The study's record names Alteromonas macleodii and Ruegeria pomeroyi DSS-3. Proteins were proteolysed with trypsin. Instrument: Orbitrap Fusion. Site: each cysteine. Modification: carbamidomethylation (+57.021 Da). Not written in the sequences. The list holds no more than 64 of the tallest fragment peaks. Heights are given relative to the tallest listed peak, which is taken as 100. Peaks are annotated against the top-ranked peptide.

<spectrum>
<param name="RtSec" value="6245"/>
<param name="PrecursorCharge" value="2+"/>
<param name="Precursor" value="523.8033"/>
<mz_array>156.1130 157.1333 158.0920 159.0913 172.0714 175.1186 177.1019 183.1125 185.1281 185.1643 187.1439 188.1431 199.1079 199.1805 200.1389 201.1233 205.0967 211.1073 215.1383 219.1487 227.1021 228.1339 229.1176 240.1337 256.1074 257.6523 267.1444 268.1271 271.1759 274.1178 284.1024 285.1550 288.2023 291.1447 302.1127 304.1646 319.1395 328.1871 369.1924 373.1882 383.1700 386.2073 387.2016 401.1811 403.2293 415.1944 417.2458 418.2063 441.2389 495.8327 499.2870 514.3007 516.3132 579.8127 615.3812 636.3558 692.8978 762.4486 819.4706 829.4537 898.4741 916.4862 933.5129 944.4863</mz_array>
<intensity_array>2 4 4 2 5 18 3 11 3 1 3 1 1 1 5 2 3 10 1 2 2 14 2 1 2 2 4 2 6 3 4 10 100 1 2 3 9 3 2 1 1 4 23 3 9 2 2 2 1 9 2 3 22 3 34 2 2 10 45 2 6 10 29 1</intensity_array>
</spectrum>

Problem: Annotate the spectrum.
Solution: 158.0920: y1-NH3, 172.0714: NG internal, 175.1186: y1, 177.1019: GF-CO internal, 200.1389: a2, 201.1233: LD-CO internal, 205.0967: GF internal, 211.1073: b2-NH3, 228.1339: b2, 229.1176: LD internal, 267.1444: b3-H2O, 268.1271: b3-NH3, 271.1759: y2-NH3, 285.1550: b3, 288.2023: y2, 304.1646: GFV internal, 319.1395: NGF internal, 328.1871: VLD internal, 403.2293: y3, 415.1944: b4-NH3, 417.2458: GFVL internal, 418.2063: NGFV internal, 499.2870: y4-NH3, 516.3132: y4, 615.3812: y5, 762.4486: y6, 819.4706: y7, 916.4862: y8-NH3, 933.5129: y8

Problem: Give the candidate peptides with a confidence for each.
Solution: INGFVLDLR
Reliability: very high
Other possibilities: -

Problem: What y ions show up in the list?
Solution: y1, y2, y3, y4, y5, y6, y7 and y8.

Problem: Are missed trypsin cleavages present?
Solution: It has none.

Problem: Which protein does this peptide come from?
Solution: Carboxyl-terminal protease family protein (SPO3812, Q5LLV9, Ruegeria pomeroyi), residues 231 to 239.

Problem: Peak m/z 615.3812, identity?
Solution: mz=615.3812; ion=y5; description=the last 5 residues (VLDLR), charge 1+